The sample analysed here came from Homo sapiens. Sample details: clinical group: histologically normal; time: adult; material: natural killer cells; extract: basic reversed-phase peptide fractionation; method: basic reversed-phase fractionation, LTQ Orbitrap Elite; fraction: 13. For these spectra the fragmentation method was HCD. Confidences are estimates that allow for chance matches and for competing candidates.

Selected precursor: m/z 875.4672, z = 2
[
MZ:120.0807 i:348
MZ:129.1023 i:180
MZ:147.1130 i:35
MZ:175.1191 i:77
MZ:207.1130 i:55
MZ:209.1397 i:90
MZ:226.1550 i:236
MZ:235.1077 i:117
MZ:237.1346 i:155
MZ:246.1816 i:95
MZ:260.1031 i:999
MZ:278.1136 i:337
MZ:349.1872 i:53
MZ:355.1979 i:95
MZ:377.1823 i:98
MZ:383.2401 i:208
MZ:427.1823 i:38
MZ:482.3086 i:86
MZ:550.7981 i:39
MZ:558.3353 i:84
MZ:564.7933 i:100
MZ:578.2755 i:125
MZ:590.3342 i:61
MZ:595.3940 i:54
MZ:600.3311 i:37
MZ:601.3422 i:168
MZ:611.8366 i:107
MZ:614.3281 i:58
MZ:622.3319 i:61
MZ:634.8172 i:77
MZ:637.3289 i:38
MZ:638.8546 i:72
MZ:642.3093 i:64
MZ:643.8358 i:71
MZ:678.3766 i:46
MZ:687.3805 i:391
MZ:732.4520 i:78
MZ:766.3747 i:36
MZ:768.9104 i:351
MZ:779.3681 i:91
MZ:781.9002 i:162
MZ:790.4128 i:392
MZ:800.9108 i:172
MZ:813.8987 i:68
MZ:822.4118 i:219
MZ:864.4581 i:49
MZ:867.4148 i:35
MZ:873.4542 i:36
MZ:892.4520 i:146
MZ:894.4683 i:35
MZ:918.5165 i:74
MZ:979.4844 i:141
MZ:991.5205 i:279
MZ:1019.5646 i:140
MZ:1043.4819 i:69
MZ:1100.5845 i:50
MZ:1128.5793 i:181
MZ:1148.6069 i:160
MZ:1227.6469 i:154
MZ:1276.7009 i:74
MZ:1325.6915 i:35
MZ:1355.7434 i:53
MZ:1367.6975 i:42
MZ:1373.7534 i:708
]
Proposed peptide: (+43.01)-SFVPKETGEHLVHVK
Conf.: very high, 99%
Elemental formula: C79H124N22O23
Mass error: -0.6 ppm
Protein match: Filamin-A (FLNA, P21333)
Residues: 2010-2024
Taxon: Homo sapiens
Observed mass: 1748.920 Da
Residues the ladder does not order: S1-F2, G8-E9
Matched peaks:
- 120.0807: imm(F)
- 129.1023: y(1)-H2O
- 147.1130: y(1)
- 209.1397: int. VH-CO
- 226.1550: int. PK
- 237.1346: int. VH
- 246.1816: y(2)
- 260.1031: b(2)-H2O
- 278.1136: b(2)
- 349.1872: a(3)
- 355.1979: int. PKE
- 377.1823: b(3)
- 383.2401: y(3)
- 482.3086: y(4)
- 578.2755: b(10)^2+
- 595.3940: y(5)
- 634.8172: b(11)^2+
- 638.8546: y(11)^2+
- 642.3093: int. PKETGE
- 678.3766: y(12)-H2O^2+
- 687.3805: y(12)^2+
- 732.4520: y(6)
- 918.5165: y(8)
- 1019.5646: y(9)
- 1148.6069: y(10)
- 1276.7009: y(11)
- 1355.7434: y(12)-H2O
- 1367.6975: b(12)
- 1373.7534: y(12)